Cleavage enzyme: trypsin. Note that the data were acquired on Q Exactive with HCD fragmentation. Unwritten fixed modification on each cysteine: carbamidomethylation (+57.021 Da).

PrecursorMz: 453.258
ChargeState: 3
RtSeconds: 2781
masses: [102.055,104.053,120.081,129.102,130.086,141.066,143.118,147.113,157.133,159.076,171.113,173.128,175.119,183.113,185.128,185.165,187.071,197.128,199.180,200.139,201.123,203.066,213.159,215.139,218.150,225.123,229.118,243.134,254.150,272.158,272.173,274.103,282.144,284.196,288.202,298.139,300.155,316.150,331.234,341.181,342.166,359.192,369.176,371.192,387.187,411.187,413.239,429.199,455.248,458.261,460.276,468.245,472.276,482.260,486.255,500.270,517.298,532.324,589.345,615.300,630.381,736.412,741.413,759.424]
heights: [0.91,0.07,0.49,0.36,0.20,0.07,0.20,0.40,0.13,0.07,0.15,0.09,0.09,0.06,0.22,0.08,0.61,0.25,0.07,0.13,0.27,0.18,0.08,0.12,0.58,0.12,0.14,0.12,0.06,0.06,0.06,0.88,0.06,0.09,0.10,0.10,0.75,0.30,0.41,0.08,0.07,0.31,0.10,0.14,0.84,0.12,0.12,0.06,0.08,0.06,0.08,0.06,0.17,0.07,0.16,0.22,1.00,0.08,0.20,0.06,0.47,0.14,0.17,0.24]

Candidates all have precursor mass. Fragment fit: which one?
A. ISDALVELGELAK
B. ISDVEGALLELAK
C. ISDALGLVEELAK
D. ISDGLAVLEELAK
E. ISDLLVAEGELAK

A, that is, ISDALVELGELAK. Totals of matched b and y ions: 11 for A, 7 for B, 8 for C, 7 for D and 8 for E.

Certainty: 0.99
Ions assigned: 102.055 -> imm E; 129.102 -> y1-H2O; 130.086 -> y1-NH3; 147.113 -> y1; 173.128 -> a2; 183.113 -> b2-H2O; 200.139 -> y2-H2O; 201.123 -> b2; 218.150 -> y2; 274.103 -> int(SDA); 284.196 -> int(ALV); 298.139 -> b3-H2O; 300.155 -> int(DAL); 316.150 -> b3; 331.234 -> y3; 359.192 -> a4; 369.176 -> b4-H2O; 371.192 -> int(GELA); 387.187 -> b4; 413.239 -> int(ALVE); 429.199 -> int(ELGE); 460.276 -> y4; 472.276 -> a5; 482.260 -> b5-H2O; 500.270 -> b5; 517.298 -> y5; 630.381 -> y6; 741.413 -> y7-H2O; 759.424 -> y7